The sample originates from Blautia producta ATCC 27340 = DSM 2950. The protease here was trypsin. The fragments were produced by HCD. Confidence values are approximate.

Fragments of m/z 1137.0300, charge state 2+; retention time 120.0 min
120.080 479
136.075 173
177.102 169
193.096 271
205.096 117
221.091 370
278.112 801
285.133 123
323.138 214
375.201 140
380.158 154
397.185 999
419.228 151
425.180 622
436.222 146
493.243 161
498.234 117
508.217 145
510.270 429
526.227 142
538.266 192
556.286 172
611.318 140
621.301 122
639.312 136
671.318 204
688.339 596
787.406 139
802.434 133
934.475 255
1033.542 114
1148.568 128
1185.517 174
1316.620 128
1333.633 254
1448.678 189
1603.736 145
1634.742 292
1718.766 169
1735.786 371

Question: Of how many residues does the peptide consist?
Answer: Number of residues: 21.

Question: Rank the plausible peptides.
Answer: GYGFITGEDGQDVFVHFSAIN
Certainty: 99%

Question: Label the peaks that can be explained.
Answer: a4 397.185 | b3 278.112 | b4 425.180 | y6 688.339 | immonium F 120.080 | a5 510.270 | y16 1735.786 | b2 221.091 | y15 1634.742 | a2 193.096 | y8 934.475 | y6-NH3 671.318 | b5 538.266 | y13 1448.678 | immonium Y 136.075 | internal GF-CO 177.102 | y16-NH3 1718.766 | internal GFIT 419.228 | a6 611.318 | y7 787.406 | b6 639.312 | y10 1148.568 | y12-NH3 1316.620 | internal HF 285.133 | b6-H2O 621.301 | internal GF 205.096 | y9 1033.542

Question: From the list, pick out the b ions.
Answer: b2, b3, b4, b5 and b6.